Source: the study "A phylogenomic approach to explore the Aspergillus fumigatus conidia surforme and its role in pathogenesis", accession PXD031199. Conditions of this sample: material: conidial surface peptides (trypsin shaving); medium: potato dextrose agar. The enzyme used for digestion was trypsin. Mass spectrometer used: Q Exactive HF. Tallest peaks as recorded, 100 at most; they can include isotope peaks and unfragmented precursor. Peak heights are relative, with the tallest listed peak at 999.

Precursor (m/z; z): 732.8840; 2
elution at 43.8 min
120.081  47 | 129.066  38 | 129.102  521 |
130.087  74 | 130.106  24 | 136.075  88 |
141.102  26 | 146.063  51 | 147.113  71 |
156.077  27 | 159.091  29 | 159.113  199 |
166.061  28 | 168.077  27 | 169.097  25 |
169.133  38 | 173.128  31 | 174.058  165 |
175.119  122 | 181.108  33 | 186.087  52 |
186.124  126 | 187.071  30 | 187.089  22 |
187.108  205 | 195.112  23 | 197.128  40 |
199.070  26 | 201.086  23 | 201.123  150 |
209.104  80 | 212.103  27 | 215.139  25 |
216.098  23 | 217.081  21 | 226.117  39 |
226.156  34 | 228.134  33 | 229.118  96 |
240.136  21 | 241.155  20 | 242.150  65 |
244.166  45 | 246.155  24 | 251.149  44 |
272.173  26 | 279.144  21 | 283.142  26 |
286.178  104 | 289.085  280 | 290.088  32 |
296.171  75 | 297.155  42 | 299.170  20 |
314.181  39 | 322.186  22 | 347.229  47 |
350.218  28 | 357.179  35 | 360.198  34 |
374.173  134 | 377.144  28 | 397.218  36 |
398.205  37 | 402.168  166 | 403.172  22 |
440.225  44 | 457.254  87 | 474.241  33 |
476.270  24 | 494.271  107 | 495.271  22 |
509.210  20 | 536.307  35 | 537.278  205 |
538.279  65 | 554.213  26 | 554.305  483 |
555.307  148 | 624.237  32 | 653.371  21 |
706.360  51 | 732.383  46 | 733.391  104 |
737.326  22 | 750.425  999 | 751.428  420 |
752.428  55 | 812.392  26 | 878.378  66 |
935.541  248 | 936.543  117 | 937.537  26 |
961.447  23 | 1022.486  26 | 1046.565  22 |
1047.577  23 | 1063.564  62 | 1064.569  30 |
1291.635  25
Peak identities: 146.063 (a1), 169.133 (PV-CO internal), 174.058 (b1), 175.119 (y1), 186.087 (QG internal), 186.124 (GK internal), 195.112 (PP internal), 197.128 (PV internal), 201.123 (DL-CO internal), 226.156 (KP internal), 229.118 (DL internal), 242.150 (LQ internal), 283.142 (PGQ internal), 289.085 (b2), 290.088 (b2 iso1), 299.170 (LQG internal), 314.181 (QGK internal), 357.179 (DLQ internal), 360.198 (y3), 374.173 (a3), 402.168 (b3), 403.172 (b3 iso1), 440.225 (y4-NH3), 457.254 (y4), 537.278 (y5-NH3), 538.279 (y5-NH3 iso1), 554.305 (y5), 555.307 (y5 iso1), 653.371 (y6), 750.425 (y7), 751.428 (y7 iso1), 752.428 (y7 iso2), 812.392 (b7), 935.541 (y9), 936.543 (y9 iso1), 1046.565 (y10-NH3), 1047.577 (y10-NH3 iso1)
Call: [Acetyl]-MDLQGKPVPPGQR (secure, 99%)
Formula: C63H105N19O19S; Calculated mass: 1463.7555 Da; Error: -1.4 ppm; Bond coverage: 10 of 12; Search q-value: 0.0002; Observed mass: 1463.753 Da; Order not shown by the fragments: G5-K6, G11-Q12